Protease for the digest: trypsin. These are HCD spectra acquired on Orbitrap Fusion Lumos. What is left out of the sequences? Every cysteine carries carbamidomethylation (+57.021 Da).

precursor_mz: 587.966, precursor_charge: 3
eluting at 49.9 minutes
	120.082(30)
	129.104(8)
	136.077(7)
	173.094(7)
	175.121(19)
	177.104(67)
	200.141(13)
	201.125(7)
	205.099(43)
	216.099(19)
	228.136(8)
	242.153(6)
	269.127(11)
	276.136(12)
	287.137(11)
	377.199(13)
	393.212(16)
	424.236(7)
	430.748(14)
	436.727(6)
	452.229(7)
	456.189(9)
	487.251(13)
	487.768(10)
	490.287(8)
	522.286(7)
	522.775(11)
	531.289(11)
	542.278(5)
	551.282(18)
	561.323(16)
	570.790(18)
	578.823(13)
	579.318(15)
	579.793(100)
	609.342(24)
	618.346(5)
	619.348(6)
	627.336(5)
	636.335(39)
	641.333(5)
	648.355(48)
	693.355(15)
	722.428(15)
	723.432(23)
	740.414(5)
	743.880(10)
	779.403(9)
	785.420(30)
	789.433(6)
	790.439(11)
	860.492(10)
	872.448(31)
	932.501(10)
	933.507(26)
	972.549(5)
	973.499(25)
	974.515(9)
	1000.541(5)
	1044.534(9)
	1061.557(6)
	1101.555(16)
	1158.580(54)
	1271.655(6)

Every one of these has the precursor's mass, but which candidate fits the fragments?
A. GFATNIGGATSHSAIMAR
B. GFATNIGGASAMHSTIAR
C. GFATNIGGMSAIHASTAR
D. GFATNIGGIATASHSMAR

Chosen: A (GFATNIGGATSHSAIMAR). Matched b and y fragment ions: 24 for A, 16 for B, 14 for C and 15 for D.

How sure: very high
Fragment ions: 175.12: y1 | 377.20: y3 | 490.29: y4 | 561.32: y5 | 648.36: y6 | 785.42: y7 | 393.21: y7^2 | 872.45: y8 | 436.73: y8^2 | 973.50: y9 | 487.25: y9^2 | 1044.53: y10 | 522.78: y10^2 | 1101.56: y11 | 551.28: y11^2 | 1158.58: y12 | 579.79: y12^2 | 1271.66: y13 | 636.34: y13^2 | 743.88: y15^2 | 779.40: y16^2 | 205.10: b2 | 276.14: b3 | 693.36: b15^2 | 542.28: y11-H2O^2 | 570.79: y12-H2O^2 | 627.34: y13-H2O^2 | 177.10: a2 | 173.09: internal AT | 200.14: internal NI-CO | 216.10: internal TN | 228.14: internal NI | 269.13: internal ATN-H2O | 287.14: internal ATN | 120.08: immonium F